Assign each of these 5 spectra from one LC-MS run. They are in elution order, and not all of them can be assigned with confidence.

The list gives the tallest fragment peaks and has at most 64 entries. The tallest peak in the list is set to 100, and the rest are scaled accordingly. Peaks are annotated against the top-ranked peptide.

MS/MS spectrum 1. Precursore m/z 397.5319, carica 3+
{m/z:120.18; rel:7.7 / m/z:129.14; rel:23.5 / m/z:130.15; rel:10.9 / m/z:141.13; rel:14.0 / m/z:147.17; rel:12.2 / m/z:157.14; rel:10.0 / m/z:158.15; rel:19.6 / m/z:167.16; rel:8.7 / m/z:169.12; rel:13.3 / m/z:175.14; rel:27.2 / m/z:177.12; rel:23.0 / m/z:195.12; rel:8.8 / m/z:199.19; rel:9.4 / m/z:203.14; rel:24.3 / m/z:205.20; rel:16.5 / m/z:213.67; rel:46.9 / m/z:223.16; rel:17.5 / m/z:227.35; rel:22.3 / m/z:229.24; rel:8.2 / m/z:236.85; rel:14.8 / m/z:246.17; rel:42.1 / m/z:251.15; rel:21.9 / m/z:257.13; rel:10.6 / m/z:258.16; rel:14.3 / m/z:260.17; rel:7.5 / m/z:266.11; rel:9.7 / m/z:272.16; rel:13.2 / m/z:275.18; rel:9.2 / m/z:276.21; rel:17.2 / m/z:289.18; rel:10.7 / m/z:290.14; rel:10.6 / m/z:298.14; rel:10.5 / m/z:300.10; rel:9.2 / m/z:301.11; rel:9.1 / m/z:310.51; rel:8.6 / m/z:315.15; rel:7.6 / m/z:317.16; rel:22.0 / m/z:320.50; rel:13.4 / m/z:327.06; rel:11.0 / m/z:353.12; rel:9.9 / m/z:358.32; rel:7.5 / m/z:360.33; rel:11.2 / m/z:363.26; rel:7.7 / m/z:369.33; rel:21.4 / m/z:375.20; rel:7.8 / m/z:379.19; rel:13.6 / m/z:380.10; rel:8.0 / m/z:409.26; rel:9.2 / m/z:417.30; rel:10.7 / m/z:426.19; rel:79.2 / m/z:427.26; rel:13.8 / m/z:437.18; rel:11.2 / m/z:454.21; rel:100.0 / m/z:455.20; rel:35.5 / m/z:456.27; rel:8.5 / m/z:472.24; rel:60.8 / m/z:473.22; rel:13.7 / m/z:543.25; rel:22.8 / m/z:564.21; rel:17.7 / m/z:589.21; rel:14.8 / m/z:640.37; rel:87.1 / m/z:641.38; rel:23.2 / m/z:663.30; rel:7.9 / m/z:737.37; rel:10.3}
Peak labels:
| m/z | ion |
|---|---|
| 175.14 | y1 |
| 246.17 | y2 |
| 375.20 | y3 |
| 472.24 | y4 |
| 543.25 | y5 |
| 272.16 | y5(2+) |
| 640.37 | y6 |
| 737.37 | y7 |
| 369.33 | y7(2+) |
| 317.16 | b2 |
| 454.21 | b3 |
| 276.21 | b4(2+) |
| 157.14 | y1-18 |
| 158.15 | y1-17 |
| 358.32 | y3-17 |
| 300.10 | b2-17 |
| 437.18 | b3-17 |
| 129.14 | a1 |
| 289.18 | a2 |
| 426.19 | a3 |
| 360.33 | b6(2+) or y7-18(2+) |
| 455.20 | b3+i |
| 641.38 | y6+i |
Top hit: RC[Carbamidomethyl]HPPAPEAR [0.99]
Elemental formula: C49H79N19O14S
Calculated monoisotopic mass: 1189.5775 Da
Bond coverage: 8 of 9
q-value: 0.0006
Order taken from the database: R1-C2

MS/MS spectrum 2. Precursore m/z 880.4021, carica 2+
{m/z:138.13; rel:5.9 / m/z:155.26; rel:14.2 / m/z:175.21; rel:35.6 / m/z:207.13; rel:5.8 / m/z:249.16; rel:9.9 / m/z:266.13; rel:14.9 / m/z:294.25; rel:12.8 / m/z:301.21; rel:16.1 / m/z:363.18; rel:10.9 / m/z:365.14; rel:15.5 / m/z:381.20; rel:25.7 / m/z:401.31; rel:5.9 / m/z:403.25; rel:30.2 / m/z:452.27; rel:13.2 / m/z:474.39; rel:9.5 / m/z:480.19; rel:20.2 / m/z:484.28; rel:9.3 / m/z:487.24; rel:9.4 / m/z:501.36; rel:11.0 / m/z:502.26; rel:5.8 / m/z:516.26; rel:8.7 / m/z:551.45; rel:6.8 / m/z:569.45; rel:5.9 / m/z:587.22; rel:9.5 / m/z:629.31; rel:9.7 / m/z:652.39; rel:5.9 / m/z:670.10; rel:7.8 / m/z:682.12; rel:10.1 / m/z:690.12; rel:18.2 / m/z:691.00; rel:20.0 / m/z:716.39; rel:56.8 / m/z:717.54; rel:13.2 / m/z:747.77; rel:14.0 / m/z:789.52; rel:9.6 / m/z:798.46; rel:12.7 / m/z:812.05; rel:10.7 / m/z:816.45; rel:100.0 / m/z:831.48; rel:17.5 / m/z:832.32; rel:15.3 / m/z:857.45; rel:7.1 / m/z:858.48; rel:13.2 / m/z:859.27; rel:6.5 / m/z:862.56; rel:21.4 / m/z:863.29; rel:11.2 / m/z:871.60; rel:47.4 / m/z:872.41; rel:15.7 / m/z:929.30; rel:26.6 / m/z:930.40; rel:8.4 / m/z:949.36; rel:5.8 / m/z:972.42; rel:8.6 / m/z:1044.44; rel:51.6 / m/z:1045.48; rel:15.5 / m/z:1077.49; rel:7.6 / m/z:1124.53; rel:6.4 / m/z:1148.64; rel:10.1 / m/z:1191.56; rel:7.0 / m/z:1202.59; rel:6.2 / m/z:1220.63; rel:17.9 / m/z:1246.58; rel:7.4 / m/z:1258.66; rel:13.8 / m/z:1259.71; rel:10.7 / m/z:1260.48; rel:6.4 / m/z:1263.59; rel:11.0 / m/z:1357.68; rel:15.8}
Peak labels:
| m/z | ion |
|---|---|
| 175.21 | y1 |
| 501.36 | y4 |
| 629.31 | y5 |
| 716.39 | y6 |
| 831.48 | y7 |
| 1258.66 | y11 |
| 1357.68 | y12 |
| 812.05 | y14(2+) |
| 266.13 | b2 |
| 403.25 | b3 |
| 502.26 | b4 |
| 929.30 | b8 |
| 1044.44 | b9 |
| 249.16 | b2-17 |
| 484.28 | b4-18 or y4-17 |
| 871.60 | precursor-18(2+) |
| 717.54 | y6+i |
| 930.40 | b8+i |
| 1045.48 | b9+i |
| 1259.71 | y11+i |
Top hit: HQDVPSQDDSKPTQR with a sodium ion in place of a proton (+21.982 Da) (unlocalised) [0.90]

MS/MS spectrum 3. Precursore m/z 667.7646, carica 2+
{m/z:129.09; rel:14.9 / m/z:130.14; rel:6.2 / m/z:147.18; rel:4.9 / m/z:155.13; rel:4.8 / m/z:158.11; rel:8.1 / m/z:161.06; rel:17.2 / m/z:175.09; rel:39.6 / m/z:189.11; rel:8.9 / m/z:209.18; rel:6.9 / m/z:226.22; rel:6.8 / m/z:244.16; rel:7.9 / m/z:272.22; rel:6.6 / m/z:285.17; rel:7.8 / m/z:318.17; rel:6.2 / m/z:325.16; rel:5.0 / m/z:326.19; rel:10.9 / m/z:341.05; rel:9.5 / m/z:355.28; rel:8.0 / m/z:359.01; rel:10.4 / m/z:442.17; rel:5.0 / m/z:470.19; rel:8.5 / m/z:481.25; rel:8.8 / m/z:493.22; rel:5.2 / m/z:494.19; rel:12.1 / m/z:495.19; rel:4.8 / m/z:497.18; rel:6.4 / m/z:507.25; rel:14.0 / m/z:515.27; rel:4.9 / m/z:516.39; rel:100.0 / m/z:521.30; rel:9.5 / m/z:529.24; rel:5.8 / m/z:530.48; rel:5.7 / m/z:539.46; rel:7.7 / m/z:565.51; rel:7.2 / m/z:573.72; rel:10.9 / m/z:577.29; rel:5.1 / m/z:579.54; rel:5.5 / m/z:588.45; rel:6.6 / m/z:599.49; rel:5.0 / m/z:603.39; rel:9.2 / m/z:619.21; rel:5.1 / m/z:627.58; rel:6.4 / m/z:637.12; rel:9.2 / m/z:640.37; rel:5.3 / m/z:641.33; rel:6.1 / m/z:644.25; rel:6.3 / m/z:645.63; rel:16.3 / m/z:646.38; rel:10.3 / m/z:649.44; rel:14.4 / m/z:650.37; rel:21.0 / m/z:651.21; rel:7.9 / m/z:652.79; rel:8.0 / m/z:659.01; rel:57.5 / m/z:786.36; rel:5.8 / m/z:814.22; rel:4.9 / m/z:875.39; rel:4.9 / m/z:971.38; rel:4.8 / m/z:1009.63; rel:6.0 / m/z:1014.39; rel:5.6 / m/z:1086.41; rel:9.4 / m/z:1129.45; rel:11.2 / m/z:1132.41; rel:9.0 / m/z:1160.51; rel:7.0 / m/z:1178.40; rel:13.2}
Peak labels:
| m/z | ion |
|---|---|
| 175.09 | y1 |
| 521.30 | y5 |
| 650.37 | y6 |
| 1009.63 | y10 |
| 573.72 | y11(2+) |
| 189.11 | b2 |
| 326.19 | b3 |
| 470.19 | b5 |
| 814.22 | b8 |
| 1160.51 | b12 |
| 158.11 | y1-17 |
| 244.16 | y2-18 |
| 1129.45 | y11-17 |
| 161.06 | a2 |
| 442.17 | a5 |
| 786.36 | a8 |
| 1132.41 | a12 |
| 659.01 | precursor-18(2+) |
| 651.21 | y6+i |
Top hit: GMDGSTNETASSR with a sodium ion in place of a proton (+21.982 Da); the site is not settled [0.90]

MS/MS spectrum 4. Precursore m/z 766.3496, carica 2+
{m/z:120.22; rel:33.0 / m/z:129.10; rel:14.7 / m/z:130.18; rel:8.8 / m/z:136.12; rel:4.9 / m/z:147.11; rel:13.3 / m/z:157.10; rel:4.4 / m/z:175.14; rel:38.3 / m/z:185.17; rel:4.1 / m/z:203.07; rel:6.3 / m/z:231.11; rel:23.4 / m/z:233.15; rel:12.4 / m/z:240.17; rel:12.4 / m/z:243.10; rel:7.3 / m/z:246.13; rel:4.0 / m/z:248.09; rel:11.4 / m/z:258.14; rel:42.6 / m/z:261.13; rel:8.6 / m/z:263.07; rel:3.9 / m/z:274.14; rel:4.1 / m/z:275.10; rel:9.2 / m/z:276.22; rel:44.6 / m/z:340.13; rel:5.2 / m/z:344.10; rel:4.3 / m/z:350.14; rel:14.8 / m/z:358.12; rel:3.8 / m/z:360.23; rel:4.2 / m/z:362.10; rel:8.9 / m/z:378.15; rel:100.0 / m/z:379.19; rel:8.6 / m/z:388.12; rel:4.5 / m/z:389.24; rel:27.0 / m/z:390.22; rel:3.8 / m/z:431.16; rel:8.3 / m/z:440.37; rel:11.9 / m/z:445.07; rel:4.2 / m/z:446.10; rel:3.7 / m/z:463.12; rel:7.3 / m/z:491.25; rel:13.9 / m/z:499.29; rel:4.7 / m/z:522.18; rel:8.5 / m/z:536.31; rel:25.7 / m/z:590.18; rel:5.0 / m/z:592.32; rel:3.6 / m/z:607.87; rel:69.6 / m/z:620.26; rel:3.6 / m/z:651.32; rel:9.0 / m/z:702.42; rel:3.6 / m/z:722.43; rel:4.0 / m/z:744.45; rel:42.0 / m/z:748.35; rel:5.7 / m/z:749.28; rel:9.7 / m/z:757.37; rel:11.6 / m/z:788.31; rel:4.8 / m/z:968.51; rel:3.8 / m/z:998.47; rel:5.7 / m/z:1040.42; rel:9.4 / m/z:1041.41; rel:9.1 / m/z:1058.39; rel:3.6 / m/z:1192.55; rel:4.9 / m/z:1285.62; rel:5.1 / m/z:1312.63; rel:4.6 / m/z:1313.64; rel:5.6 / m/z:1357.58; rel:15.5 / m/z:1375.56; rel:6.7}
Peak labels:
| m/z | ion |
|---|---|
| 147.11 | y1 |
| 276.22 | y2 |
| 491.25 | y4 |
| 1375.56 | y11 |
| 258.14 | y2-18 |
| 129.10 | a1 or y1-18 |
| 1357.58 | y11-18 or a11 |
| 757.37 | precursor-18(2+) |
Top hit: RHSM[Oxidation]DRQNSQEK [0.25] / TTDGVYEGVAIGGDR + a sodium ion in place of a proton (+21.982 Da) (site open) [0.15] / another sequence or form [0.60]
Different peptides fit this precursor.

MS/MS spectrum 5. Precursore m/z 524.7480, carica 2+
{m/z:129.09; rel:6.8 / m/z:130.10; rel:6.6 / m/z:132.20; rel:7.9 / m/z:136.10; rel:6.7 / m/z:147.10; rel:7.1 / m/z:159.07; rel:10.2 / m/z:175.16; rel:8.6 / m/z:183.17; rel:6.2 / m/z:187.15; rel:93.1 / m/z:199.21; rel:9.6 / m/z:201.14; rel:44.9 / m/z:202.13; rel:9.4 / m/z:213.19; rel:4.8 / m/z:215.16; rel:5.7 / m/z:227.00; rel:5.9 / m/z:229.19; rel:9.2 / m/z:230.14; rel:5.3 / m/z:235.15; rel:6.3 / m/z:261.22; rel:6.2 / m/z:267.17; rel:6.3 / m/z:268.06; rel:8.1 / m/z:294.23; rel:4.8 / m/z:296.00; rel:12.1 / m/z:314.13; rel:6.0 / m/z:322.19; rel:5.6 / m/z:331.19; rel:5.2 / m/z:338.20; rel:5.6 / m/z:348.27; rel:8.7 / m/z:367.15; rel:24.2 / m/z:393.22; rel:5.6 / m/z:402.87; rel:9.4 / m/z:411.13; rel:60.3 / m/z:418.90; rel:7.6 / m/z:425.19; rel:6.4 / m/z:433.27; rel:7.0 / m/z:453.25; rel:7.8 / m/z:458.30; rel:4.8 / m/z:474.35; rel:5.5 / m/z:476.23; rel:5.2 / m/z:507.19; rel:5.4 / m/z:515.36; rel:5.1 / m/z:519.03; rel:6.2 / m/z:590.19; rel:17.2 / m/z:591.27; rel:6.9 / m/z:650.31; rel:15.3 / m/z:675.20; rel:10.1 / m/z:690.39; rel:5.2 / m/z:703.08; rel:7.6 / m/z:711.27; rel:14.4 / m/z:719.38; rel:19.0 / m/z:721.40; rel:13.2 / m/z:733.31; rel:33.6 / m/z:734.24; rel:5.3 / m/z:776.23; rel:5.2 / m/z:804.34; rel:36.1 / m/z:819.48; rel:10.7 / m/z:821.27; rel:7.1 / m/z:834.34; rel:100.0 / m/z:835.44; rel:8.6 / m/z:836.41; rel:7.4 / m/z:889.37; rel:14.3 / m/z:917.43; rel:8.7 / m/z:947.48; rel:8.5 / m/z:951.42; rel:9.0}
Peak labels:
| m/z | ion |
|---|---|
| 132.20 | y1 |
| 453.25 | y4 |
| 590.19 | y5 |
| 296.00 | y5(2+) |
| 719.38 | y6 |
| 834.34 | y7 |
| 947.48 | y8 |
| 474.35 | y8(2+) |
| 215.16 | b2 |
| 733.31 | b6 |
| 367.15 | b6(2+) |
| 804.34 | b7 |
| 402.87 | b7(2+) |
| 917.43 | b8 |
| 187.15 | a2 |
| 591.27 | y5+i |
| 734.24 | b6+i |
| 835.44 | y7+i |
Top hit: TIDEHDAII with a sodium ion in place of a proton (+21.982 Da); the site is not settled [0.90]

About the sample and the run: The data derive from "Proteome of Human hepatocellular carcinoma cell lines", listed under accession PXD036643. Organism(s): Homo sapiens. Recorded for this sample: run type: fraction series; strain: HCCLM3; material: cultured cells; health: hepatocellular carcinoma; medium: DMEM with 10% fetal bovine serum; extract: whole-cell lysate tryptic peptides, high-pH reversed-phase fractionated; fraction: 1. The digesting enzyme was trypsin. Fragmentation by HCD; spectra measured on Q Exactive HF. Fragment masses are of low resolution, good to about 0.5 m/z.